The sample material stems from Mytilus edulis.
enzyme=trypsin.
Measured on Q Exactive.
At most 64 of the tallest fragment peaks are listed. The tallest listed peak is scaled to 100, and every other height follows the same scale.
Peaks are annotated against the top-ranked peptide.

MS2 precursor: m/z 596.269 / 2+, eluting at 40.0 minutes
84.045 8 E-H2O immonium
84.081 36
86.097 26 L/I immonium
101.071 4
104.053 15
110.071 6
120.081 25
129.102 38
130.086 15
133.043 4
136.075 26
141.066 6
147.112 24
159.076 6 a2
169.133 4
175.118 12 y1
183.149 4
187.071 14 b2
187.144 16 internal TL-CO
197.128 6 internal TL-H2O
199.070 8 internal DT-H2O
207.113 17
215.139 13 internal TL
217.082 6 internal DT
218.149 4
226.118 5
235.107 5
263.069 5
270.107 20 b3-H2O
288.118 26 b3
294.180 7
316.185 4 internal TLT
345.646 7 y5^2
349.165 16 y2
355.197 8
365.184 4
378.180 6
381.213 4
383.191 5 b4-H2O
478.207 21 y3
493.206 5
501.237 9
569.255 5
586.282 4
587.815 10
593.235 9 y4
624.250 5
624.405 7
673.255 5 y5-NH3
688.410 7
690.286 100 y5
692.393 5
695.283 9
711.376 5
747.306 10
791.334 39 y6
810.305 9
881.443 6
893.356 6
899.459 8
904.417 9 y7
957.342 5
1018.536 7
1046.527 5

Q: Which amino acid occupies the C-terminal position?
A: Residue: arginine (R).

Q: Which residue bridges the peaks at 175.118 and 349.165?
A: Gap of 174.047 observed, consistent with residue mass 174.046 for cysteine (C) with propionamide.

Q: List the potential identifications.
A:
* ADTLTPDEC(+71.04)R	90%